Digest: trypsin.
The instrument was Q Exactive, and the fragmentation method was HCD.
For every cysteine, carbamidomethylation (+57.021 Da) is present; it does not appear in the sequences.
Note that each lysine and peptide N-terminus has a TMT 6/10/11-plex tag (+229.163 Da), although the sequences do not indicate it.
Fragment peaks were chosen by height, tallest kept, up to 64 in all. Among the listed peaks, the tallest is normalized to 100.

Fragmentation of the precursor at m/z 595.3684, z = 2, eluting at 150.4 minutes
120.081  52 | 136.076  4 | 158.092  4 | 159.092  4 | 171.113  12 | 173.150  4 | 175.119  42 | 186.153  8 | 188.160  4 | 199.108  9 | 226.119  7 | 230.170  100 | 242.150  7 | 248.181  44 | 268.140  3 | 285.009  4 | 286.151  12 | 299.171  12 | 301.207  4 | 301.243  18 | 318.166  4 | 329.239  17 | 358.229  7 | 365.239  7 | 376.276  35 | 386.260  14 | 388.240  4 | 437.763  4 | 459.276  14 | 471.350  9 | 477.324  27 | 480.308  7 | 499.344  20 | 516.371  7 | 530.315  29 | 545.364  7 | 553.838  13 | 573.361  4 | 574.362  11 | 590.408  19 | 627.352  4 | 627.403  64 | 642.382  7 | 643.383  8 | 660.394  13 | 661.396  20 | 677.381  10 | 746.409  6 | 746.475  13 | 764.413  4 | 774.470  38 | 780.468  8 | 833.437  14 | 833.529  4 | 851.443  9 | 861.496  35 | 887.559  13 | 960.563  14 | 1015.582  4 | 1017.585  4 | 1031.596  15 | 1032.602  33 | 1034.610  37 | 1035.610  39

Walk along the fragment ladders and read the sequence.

The precursor at m/z 595.3684, charge 2+, has a neutral mass of 1188.722 Da.

b ions, from the N-terminus, starting at a proton (1.007):
b1 329.239: +328.232 = V with the terminal +229.16
b2 386.260: +57.021 = G
b3 499.344: +113.084 = L/I
b4 627.403: +128.059 = Q
b5 774.470: +147.067 = F
b6 887.559: +113.089 = L/I
Last b -> MH+ - H2O (whole peptide): 284.16 = a gap that may be Q + R (this step gives no order)

Putting the steps together: VGLQFL<284.16>. This is not a full sequence. Read L as L or I.

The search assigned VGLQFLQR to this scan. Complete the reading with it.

QR accounts for the 284.16 gap (calc. 284.160).
Calculated mass 1188.718 Da; observed 1188.722 Da.

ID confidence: confident
Peak identities:
y1: 175.119
y7: 861.496
b1: 329.239
b2: 386.260
b3: 499.344
b4: 627.403
b5: 774.470
b6: 887.559
y1-NH3: 158.092
y2-NH3: 286.151
a1: 301.243
a3: 471.350
a5: 746.475
GLQ internal: 299.171
imm. F: 120.081
intact tag: 230.170